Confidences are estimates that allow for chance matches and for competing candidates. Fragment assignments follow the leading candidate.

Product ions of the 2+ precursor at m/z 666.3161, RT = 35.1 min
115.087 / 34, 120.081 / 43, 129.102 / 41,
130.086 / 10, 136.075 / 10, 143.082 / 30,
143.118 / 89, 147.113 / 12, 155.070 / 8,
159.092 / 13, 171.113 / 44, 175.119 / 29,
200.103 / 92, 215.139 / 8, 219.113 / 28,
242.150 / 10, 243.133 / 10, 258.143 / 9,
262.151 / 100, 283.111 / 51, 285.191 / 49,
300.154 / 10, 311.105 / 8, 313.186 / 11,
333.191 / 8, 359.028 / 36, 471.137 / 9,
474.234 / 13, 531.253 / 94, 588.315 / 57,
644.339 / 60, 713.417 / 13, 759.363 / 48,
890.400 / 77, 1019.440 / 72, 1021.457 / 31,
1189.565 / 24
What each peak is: 175.119 y1 +R; 262.151 y2 +S; 474.234 y4 +PD; 531.253 y5 +G; 644.339 y6 +I; 759.363 y7 +D; 890.400 y8 +M; 1019.440 y9 +E; 1189.565 y11 +GL; 143.082 b2 +AA; 200.103 b3 +G; 313.186 b4 +L; 115.087 a2; 285.191 a4; 143.118 int(GL-CO); 171.113 int(GL); 215.139 int(LE-CO); 242.150 int(AGL); 243.133 int(LE); 300.154 int(GLE)
Putative peptide: AAGLEMDIGPDSR, 99%
Mods: none
Chemical formula: C54H90N16O21S
Source protein: Potassium binding protein Kbp (CCNA_02779, A0A0H3C9Z0)
Neutral mass: 1330.618 Da
Stretches of unproven order: P10-D11

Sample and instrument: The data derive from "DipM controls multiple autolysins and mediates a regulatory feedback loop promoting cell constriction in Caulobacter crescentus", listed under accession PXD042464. The analysed material came from Caulobacter vibrioides. Recorded for this sample: strain: NA1000 derivative; material: cells; extract: anti-FLAG co-immunoprecipitation after formaldehyde crosslinking. Digestion was done with trypsin. Instrument: Q Exactive Plus (fragmentation by HCD).